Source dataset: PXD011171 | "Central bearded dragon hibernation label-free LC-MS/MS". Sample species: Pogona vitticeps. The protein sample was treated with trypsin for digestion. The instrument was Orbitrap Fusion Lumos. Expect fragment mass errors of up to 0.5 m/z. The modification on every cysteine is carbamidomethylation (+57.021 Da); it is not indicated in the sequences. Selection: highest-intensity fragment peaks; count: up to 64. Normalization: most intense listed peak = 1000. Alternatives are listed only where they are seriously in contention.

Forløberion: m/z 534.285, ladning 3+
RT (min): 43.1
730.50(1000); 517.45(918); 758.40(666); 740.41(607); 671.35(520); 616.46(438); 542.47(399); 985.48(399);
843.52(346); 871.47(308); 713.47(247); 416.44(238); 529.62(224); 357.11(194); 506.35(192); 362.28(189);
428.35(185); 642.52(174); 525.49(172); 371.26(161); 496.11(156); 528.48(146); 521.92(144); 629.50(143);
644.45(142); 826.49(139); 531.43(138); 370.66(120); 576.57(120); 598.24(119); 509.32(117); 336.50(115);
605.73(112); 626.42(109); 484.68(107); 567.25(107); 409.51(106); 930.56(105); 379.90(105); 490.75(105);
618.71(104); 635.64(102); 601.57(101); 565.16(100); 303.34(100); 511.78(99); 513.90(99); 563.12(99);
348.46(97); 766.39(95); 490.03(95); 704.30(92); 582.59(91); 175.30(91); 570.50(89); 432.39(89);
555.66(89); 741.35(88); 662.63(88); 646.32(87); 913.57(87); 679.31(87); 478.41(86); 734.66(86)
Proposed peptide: REAANESLNVTLQR
How sure: confident
Formula: C65H113N23O24
Calculated monoisotopic mass: 1599.8329 Da
Backbone bonds with an ion: 10 of 13
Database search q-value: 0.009
Protein match: MICOS complex subunit MIC25 isoform X1 (CHCHD6, A0ABM5FJR5)
Protein's organism: Pogona vitticeps
Order not fixed by the main ion series: R1-A4
Peaks accounted for: y1 (175.30), y2 (303.34), b7++ (379.90), y3 (416.44), b4 (428.35), y4 (517.45), precursor-H2O+++ (528.48), b5 (542.47), y5 (616.46), b6 (671.35), y6-NH3 (713.47), y6 (730.50), b7-H2O (740.41), b7-H2O 13C (741.35), b7 (758.40), y7 (843.52), b8 (871.47), y8 (930.56), b9 (985.48)